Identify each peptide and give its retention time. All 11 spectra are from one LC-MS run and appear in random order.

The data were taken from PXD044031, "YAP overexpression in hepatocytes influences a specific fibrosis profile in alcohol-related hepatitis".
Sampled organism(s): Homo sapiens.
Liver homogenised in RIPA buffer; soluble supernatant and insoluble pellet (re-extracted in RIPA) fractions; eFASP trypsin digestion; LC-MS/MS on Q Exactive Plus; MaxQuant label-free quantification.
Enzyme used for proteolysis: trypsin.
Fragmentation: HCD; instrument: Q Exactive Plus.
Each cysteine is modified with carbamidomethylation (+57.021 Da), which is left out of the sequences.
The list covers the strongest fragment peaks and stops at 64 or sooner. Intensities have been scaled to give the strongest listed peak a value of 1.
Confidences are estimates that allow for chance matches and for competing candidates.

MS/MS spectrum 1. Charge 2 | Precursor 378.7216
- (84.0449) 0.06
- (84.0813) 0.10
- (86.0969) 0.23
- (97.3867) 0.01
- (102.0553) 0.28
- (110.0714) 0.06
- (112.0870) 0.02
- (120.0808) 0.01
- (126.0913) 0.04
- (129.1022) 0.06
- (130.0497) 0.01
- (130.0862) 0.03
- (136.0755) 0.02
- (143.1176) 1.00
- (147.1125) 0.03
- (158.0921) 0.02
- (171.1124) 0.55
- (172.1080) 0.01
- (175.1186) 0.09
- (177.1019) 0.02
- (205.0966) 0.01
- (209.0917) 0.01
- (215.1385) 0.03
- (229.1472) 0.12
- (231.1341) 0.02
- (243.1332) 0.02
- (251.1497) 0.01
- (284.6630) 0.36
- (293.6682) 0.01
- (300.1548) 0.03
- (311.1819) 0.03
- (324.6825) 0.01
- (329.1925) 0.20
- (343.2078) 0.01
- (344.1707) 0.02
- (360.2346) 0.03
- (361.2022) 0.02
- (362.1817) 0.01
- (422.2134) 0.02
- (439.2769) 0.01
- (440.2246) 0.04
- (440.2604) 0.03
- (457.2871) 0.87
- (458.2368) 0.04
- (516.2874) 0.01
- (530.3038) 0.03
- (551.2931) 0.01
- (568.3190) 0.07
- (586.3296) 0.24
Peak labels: {"y1": 147.1125, "y3": 360.2346, "y4": 457.2871, "y4^2+": 229.1472, "y5": 586.3296, "y5^2+": 293.6682, "b2": 171.1124, "b3": 300.1548, "y1-H2O": 129.1022, "y1-NH3": 130.0862, "y3-NH3": 343.2078, "y4-H2O": 439.2769, "y4-NH3": 440.2604, "y5-H2O": 568.3190, "y5-H2O^2+": 284.6630, "a2": 143.1176, "internal LE-CO": 215.1385, "internal LE": 243.1332, "internal PGR": 311.1819, "internal EPGR": 440.2246, "imm E-H2O": 84.0449, "imm K-NH3": 84.0813, "imm L/I": 86.0969, "imm E": 102.0553, "imm R-NH3": 112.0870}
Candidates, best first:
  GLEPGRK 0.95
Recorded at 26.8 min

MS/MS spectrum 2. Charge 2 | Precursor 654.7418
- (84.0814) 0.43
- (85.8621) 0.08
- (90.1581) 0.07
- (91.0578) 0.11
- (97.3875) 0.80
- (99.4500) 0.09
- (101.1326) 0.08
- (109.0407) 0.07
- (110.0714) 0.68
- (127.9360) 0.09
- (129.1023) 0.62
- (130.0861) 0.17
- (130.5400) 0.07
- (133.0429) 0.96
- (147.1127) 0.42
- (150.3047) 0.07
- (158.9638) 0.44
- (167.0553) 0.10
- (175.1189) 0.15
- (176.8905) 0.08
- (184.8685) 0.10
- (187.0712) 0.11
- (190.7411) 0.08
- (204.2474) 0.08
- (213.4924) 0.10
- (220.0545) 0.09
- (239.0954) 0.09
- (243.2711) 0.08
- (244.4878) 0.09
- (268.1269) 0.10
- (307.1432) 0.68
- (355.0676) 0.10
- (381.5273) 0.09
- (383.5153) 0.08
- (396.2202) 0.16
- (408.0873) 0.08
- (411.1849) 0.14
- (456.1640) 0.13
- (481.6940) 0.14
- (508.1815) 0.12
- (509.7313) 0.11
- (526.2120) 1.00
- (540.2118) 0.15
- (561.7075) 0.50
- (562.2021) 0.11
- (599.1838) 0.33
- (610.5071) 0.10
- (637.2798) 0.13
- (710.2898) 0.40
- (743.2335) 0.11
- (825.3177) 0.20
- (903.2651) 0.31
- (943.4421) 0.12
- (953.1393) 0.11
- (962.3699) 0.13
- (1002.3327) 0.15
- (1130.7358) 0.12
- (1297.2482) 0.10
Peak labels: {"y1": 147.1127, "y2": 307.1432, "y6": 710.2898, "y7": 825.3177, "y8": 962.3699, "y8^2+": 481.6940, "y9^2+": 561.7075, "b2": 187.0712, "b5": 599.1838, "b7": 743.2335, "b8": 903.2651, "b9": 1002.3327, "y1-H2O": 129.1023, "y1-NH3": 130.0861, "imm K-NH3": 84.0814, "imm H": 110.0714, "imm C(cam)": 133.0429}
Candidates, best first:
  GECHDGSCVCK 0.99
Recorded at 23.7 min

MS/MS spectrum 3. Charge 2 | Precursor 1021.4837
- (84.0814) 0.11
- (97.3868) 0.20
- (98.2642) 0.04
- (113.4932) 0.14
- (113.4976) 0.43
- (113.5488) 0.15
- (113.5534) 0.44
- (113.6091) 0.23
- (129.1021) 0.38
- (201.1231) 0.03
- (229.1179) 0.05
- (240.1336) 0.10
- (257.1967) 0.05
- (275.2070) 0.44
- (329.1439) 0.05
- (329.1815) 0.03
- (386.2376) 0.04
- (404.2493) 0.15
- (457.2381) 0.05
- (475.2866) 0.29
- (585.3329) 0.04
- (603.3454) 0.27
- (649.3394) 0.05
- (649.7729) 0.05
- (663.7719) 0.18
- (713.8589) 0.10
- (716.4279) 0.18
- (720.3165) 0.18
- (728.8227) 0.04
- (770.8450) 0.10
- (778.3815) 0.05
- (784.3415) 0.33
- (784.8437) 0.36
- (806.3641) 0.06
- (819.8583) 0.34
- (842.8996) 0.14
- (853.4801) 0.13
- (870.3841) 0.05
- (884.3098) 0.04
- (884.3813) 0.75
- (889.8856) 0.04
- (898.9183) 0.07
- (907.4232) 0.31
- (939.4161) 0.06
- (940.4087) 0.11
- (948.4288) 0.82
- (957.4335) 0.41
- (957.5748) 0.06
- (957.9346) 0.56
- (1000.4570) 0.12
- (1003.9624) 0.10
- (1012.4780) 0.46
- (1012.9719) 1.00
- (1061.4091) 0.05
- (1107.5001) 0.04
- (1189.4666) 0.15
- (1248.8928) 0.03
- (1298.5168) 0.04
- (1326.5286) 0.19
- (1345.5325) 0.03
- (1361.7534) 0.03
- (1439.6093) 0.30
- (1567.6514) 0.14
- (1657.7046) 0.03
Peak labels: {"y2": 275.2070, "y3": 404.2493, "y4": 475.2866, "y5": 603.3454, "y6": 716.4279, "y7": 853.4801, "y10^2+": 649.3394, "y11^2+": 713.8589, "y12^2+": 778.3815, "y13^2+": 842.8996, "y14^2+": 907.4232, "b2": 229.1179, "b8": 1061.4091, "b9": 1189.4666, "b10": 1326.5286, "b10^2+": 663.7719, "b11": 1439.6093, "b11^2+": 720.3165, "b12": 1567.6514, "b12^2+": 784.3415, "b13^2+": 819.8583, "b14^2+": 884.3813, "b15^2+": 948.4288, "y1-H2O": 129.1021, "y2-H2O": 257.1967, "y3-H2O": 386.2376, "y5-H2O": 585.3329, "y14-NH3^2+": 898.9183, "b15-H2O^2+": 939.4161, "a2": 201.1231, "p-H2O^2+": 1012.4780, "p-NH3^2+": 1012.9719, "internal QAE": 329.1439, "internal AEK": 329.1815, "internal QAEK": 457.2381, "imm K-NH3": 84.0814, "b12^2+ M+1": 784.8437}
Candidates, best first:
  VEEEEERCQHLQAEKK 0.99
Recorded at 31.2 min

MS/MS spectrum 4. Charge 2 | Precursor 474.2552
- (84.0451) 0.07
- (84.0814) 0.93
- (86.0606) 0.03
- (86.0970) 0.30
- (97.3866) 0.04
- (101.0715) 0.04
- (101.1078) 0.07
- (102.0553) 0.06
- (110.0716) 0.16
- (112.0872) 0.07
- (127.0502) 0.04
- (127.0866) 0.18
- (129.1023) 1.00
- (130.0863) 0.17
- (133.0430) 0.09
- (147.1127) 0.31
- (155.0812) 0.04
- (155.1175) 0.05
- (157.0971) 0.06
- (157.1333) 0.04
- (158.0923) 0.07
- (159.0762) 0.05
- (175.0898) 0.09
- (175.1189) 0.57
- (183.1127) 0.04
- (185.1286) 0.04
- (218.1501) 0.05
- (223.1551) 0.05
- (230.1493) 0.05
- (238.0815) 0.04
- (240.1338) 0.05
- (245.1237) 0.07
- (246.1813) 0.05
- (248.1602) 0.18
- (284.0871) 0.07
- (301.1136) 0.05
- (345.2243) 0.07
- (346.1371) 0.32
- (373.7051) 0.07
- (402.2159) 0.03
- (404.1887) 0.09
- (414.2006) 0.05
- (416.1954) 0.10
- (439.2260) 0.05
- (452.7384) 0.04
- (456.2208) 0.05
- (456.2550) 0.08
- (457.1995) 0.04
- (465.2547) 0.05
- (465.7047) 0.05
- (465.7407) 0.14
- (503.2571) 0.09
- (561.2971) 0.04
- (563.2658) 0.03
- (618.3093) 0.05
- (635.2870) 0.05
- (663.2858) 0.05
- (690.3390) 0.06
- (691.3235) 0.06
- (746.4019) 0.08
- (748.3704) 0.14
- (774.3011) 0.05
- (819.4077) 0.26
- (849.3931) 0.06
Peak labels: {"y1": 147.1127, "y2": 248.1602, "y5": 635.2870, "y6": 748.3704, "y7": 819.4077, "y1-H2O": 129.1023, "y1-NH3": 130.0863, "y2-H2O": 230.1493, "b2-NH3": 183.1127, "a1": 101.1078, "p-H2O^2+": 465.2547, "p-NH3^2+": 465.7407, "imm E-H2O": 84.0451, "imm K-NH3": 84.0814, "imm L/I": 86.0970, "imm E": 102.0553}
Candidates, best first:
  KALEEETK 0.99
Recorded at 25.9 min

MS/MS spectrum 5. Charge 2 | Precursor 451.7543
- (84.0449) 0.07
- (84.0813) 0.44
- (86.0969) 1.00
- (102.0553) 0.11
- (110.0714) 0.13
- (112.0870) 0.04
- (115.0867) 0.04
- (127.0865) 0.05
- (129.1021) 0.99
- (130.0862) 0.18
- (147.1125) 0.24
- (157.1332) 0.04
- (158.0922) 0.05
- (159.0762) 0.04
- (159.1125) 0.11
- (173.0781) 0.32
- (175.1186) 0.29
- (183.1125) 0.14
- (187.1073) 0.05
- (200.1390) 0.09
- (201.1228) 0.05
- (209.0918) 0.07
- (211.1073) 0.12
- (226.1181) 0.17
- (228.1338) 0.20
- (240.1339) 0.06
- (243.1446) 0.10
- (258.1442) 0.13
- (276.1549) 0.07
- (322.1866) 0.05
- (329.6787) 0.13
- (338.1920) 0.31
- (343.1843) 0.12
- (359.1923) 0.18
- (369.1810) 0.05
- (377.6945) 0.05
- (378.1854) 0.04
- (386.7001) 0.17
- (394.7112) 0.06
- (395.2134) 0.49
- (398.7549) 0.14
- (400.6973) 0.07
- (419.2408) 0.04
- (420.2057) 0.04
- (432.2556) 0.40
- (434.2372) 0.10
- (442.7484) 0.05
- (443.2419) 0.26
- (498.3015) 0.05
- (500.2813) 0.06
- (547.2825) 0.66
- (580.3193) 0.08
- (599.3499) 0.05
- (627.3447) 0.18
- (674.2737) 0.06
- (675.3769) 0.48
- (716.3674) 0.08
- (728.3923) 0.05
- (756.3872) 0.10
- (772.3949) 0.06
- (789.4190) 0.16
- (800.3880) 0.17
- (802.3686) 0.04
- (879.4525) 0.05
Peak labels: {"y1": 175.1186, "y4": 432.2556, "y5": 547.2825, "y6": 675.3769, "y6^2+": 338.1920, "y7": 789.4190, "y7^2+": 395.2134, "b2": 228.1338, "b7": 728.3923, "y1-NH3": 158.0922, "y6-NH3^2+": 329.6787, "y7-NH3": 772.3949, "y7-NH3^2+": 386.7001, "b2-NH3": 211.1073, "a2": 200.1390, "p-H2O^2+": 442.7484, "p-NH3^2+": 443.2419, "internal SL-H2O": 183.1125, "internal SL": 201.1228, "internal GSL-H2O": 240.1339, "internal NK": 243.1446, "internal GSL": 258.1442, "imm K-NH3": 84.0813, "imm L/I": 86.0969, "imm R-NH3": 112.0870}
Candidates, best first:
  LNKDGSLR 0.99
Recorded at 29.9 min

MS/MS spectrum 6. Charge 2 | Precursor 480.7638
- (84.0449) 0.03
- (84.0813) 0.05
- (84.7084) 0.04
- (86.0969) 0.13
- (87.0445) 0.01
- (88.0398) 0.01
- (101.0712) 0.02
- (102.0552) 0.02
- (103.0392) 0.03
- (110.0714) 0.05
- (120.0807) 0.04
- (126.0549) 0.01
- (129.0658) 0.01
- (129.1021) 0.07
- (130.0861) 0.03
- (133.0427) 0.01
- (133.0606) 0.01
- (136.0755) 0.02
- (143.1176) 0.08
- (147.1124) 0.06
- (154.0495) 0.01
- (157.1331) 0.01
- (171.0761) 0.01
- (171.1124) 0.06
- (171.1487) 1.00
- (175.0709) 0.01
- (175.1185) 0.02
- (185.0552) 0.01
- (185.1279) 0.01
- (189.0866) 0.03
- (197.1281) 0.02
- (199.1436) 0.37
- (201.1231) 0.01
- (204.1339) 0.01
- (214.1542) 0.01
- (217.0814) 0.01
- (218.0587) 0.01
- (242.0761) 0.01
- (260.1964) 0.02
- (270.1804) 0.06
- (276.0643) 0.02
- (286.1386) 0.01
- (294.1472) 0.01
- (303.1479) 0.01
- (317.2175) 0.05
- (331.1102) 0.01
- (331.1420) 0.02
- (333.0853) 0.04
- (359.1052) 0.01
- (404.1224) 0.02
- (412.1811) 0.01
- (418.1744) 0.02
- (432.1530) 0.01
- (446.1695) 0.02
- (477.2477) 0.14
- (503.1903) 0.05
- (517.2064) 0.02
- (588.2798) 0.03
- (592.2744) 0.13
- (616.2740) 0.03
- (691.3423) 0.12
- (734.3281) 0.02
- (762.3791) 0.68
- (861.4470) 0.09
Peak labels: {"y1": 147.1124, "y2": 260.1964, "y3": 317.2175, "y4": 477.2477, "y5": 592.2744, "y6": 691.3423, "y7": 762.3791, "y8": 861.4470, "b2": 199.1436, "b3": 270.1804, "y1-H2O": 129.1021, "y1-NH3": 130.0861, "a2": 171.1487, "internal VA-CO": 143.1176, "internal VA": 171.1124, "internal CG": 218.0587, "internal DC": 276.0643, "internal AVD": 286.1386, "internal CGI": 331.1420, "internal DCG": 333.0853, "internal VDCG": 432.1530, "internal AVDC": 446.1695, "imm K-NH3": 84.0813, "imm L/I": 86.0969, "imm D": 88.0398, "imm C(cam)": 133.0427}
Candidates, best first:
  VVAVDCGIK 0.99
Recorded at 58.5 min

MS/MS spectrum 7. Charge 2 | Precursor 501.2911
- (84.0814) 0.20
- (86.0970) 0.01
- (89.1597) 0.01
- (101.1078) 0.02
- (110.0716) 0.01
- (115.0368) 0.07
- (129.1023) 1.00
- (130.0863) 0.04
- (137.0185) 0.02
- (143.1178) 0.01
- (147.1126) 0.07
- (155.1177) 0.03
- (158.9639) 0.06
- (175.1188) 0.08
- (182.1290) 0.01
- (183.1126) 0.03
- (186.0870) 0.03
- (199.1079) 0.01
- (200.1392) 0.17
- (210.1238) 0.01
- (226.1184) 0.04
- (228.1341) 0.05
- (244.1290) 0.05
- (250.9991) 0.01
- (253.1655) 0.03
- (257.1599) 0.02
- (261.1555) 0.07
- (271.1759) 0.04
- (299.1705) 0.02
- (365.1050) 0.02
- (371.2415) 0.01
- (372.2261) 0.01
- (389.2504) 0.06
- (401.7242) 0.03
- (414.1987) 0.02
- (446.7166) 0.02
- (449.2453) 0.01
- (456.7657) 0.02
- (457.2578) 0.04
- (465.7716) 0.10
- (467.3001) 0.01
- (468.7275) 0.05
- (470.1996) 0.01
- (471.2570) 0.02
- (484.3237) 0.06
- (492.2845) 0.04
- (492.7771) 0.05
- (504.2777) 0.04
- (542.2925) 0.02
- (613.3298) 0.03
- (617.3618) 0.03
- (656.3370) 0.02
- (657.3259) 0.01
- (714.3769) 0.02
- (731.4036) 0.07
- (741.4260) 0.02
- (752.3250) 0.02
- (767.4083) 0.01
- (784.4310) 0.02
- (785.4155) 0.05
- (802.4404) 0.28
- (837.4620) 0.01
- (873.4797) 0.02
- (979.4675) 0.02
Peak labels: {"y1": 147.1126, "y2": 261.1555, "y3": 389.2504, "y4": 504.2777, "y5": 617.3618, "y6": 731.4036, "y7": 802.4404, "y7^2+": 401.7242, "y8^2+": 465.7716, "b2": 200.1392, "b3": 271.1759, "b6": 613.3298, "b7": 741.4260, "y1-H2O": 129.1023, "y1-NH3": 130.0863, "y2-NH3": 244.1290, "y3-H2O": 371.2415, "y3-NH3": 372.2261, "y6-NH3": 714.3769, "y7-H2O": 784.4310, "y7-NH3": 785.4155, "y8-H2O^2+": 456.7657, "y8-NH3^2+": 457.2578, "b2-H2O": 182.1290, "b2-NH3": 183.1126, "b3-H2O": 253.1655, "b8-H2O": 837.4620, "p-H2O^2+": 492.2845, "p-NH3^2+": 492.7771, "internal AN": 186.0870, "internal NL": 228.1341, "internal ANL": 299.1705, "internal ANLD": 414.1987, "internal NLDK": 471.2570, "imm K-NH3": 84.0814, "imm L/I": 86.0970, "imm K": 101.1078}
Candidates, best first:
  AKANLDKNK 0.99
Recorded at 20.1 min

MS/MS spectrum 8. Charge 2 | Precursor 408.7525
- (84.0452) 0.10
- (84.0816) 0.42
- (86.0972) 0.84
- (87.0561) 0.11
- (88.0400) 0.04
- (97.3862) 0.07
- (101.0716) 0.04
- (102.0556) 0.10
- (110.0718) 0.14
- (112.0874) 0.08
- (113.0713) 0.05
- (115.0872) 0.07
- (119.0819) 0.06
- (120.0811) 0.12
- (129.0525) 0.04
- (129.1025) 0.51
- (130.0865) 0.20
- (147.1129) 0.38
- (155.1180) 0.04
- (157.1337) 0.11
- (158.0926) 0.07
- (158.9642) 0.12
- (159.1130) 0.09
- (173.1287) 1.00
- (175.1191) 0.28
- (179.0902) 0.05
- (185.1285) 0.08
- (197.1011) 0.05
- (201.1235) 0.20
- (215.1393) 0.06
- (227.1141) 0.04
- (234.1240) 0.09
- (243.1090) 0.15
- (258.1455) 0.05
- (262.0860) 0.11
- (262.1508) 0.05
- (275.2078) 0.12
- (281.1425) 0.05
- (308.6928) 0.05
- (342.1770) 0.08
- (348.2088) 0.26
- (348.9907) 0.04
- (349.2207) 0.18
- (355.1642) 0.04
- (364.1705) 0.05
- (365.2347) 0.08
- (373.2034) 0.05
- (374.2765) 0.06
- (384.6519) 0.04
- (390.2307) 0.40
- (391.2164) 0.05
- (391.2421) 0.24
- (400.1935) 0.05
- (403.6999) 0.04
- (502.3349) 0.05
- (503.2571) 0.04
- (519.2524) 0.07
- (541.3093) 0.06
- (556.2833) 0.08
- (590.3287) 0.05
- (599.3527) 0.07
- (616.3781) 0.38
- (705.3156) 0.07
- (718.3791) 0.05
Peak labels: {"y1": 147.1129, "y2": 275.2078, "y3": 374.2765, "y4": 502.3349, "y5": 616.3781, "y5^2+": 308.6928, "y6^2+": 365.2347, "b2": 201.1235, "y1-H2O": 129.1025, "y1-NH3": 130.0865, "y5-NH3": 599.3527, "a2": 173.1287, "internal NQV": 342.1770, "imm Q-NH3": 84.0452, "imm K-NH3": 84.0816, "imm L/I": 86.0972, "imm N": 87.0561, "imm Q": 101.0716}
Candidates, best first:
  SLNQVKK 0.99
Recorded at 25.2 min

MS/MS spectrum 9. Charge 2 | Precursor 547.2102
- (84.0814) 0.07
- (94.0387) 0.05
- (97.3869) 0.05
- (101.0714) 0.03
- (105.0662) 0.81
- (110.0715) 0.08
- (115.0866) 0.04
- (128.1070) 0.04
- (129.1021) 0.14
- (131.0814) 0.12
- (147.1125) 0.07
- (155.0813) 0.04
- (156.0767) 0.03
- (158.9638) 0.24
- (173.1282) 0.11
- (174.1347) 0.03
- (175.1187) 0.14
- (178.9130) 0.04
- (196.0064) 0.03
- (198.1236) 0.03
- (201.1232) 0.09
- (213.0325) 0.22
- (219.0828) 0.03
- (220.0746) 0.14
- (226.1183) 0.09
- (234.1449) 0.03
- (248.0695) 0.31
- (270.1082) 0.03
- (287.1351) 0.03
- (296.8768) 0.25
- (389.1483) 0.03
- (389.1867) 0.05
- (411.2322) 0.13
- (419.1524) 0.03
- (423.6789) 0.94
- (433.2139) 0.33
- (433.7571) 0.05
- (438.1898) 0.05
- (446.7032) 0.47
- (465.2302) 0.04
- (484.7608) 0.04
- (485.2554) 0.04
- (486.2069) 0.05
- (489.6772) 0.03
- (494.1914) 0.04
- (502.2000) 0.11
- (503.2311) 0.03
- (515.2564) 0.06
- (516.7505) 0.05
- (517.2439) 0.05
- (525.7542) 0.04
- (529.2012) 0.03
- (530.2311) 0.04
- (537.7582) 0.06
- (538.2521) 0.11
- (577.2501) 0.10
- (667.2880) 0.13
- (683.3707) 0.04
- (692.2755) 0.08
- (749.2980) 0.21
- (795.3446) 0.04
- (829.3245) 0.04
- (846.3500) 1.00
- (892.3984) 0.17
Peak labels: {"y1": 175.1187, "y4": 577.2501, "y5": 692.2755, "y6": 749.2980, "y7": 846.3500, "y7^2+": 423.6789, "b2": 248.0695, "y7-NH3": 829.3245, "a2": 220.0746, "internal PGD": 270.1082, "imm Q": 101.0714}
Candidates, best first:
  SCPGDCNQR 0.99
Recorded at 22.2 min

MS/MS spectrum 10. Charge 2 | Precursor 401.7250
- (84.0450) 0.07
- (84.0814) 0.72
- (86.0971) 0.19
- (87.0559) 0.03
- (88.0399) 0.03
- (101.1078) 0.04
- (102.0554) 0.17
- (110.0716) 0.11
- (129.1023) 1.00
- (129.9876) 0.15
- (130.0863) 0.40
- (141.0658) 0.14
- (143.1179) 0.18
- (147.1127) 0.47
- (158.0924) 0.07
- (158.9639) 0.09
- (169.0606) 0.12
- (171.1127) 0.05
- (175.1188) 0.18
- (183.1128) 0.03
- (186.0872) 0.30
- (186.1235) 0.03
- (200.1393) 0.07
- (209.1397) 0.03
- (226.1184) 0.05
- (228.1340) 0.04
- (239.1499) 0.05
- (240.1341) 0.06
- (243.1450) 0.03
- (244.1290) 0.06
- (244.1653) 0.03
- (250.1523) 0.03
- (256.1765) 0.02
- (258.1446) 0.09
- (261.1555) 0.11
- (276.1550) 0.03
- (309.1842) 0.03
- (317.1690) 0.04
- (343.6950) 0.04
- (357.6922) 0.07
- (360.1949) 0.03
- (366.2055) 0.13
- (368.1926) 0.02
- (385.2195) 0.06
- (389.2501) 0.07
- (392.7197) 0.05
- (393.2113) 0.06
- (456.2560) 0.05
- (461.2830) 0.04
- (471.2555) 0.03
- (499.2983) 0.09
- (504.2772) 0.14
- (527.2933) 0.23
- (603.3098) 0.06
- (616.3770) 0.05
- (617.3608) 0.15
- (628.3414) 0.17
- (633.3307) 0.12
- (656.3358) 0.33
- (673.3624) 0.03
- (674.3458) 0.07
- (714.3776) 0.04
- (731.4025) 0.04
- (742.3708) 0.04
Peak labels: {"y1": 147.1127, "y2": 261.1555, "y3": 389.2501, "y4": 504.2772, "y5": 617.3608, "y5^2+": 309.1842, "y6": 731.4025, "y6^2+": 366.2055, "b2": 186.0872, "b6": 656.3358, "y1-H2O": 129.1023, "y1-NH3": 130.0863, "y2-H2O": 243.1450, "y2-NH3": 244.1290, "y6-NH3": 714.3776, "y6-NH3^2+": 357.6922, "b2-NH3": 169.0606, "a2": 158.0924, "a6": 628.3414, "p-H2O^2+": 392.7197, "p-NH3^2+": 393.2113, "internal NLDK": 471.2555, "imm K-NH3": 84.0814, "imm L/I": 86.0971, "imm N": 87.0559, "imm D": 88.0399, "imm K": 101.1078}
Candidates, best first:
  ANLDKNK 0.99
Recorded at 20.1 min

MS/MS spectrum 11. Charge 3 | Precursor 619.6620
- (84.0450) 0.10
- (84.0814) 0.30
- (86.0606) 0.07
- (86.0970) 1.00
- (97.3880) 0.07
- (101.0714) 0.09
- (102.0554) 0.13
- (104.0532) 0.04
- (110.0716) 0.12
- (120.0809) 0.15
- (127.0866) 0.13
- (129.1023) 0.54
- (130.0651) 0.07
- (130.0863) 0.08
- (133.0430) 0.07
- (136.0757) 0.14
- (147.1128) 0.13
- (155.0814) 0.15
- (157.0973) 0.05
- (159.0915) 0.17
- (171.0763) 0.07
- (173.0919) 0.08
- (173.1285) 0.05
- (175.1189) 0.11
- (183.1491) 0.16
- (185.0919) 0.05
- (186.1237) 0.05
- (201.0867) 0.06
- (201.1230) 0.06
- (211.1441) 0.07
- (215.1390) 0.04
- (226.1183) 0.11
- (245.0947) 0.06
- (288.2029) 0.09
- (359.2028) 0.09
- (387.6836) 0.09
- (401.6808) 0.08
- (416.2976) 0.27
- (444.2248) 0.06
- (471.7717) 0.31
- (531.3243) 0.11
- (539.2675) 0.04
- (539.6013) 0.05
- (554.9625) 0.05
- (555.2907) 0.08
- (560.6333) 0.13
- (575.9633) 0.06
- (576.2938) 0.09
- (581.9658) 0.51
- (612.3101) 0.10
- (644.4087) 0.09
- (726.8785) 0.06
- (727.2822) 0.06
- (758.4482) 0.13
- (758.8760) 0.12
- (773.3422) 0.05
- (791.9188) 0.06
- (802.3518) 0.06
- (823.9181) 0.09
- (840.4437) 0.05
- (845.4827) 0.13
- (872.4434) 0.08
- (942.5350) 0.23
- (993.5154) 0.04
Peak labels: {"y1": 147.1128, "y3": 416.2976, "y4": 531.3243, "y5": 644.4087, "y6": 758.4482, "y7": 845.4827, "y8": 942.5350, "y8^2+": 471.7717, "y13^2+": 823.9181, "y14^2+": 872.4434, "y14^3+": 581.9658, "b2": 211.1441, "y1-H2O": 129.1023, "y1-NH3": 130.0863, "y13-CH4SO^2+": 791.9188, "y14-CH4SO^2+": 840.4437, "a2": 183.1491, "internal KEW": 444.2248, "internal PM(ox)NKEW": 802.3518, "imm E-H2O": 84.0450, "imm K-NH3": 84.0814, "imm L/I": 86.0970, "imm E": 102.0554, "imm M": 104.0532, "imm W": 159.0915}
Candidates, best first:
  LPM(ox)NKEWPSNLDLRK 0.98
Recorded at 77.1 min